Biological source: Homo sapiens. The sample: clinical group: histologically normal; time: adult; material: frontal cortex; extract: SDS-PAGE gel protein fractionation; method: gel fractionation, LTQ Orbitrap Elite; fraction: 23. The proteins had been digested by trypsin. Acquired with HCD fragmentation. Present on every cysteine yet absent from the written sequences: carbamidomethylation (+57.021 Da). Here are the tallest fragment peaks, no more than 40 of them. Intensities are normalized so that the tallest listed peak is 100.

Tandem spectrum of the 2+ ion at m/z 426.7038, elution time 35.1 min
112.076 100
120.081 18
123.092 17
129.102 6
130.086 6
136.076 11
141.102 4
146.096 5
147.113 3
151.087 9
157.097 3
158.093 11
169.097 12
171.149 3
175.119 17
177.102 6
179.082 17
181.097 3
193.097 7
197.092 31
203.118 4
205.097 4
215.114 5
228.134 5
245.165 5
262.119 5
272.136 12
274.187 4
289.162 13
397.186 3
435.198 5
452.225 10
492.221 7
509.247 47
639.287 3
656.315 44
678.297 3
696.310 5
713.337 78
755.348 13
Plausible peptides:
- [Acetyl]-PGFGYGGR [99%]
PTMs: acetylation on the N-terminus
Mass error: +0.5 ppm
Intensity explained: 82%
From protein: Myelin basic protein (MBP, P02686)
Measured neutral mass: 851.393 Da
Residues whose order the peaks leave open: none
Ions assigned: 112.076 is a1; 120.081 is immonium F; 136.076 is immonium Y; 158.093 is y1-NH3; 169.097 is a2; 175.119 is y1; 177.102 is int GF-CO; 179.082 is b2-H2O; 197.092 is b2; 205.097 is int GF; 215.114 is y2-NH3; 262.119 is int GFG; 272.136 is y3-NH3; 289.162 is y3; 435.198 is y4-NH3; 452.225 is y4; 492.221 is y5-NH3; 509.247 is y5; 639.287 is y6-NH3; 656.315 is y6; 696.310 is y7-NH3; 713.337 is y7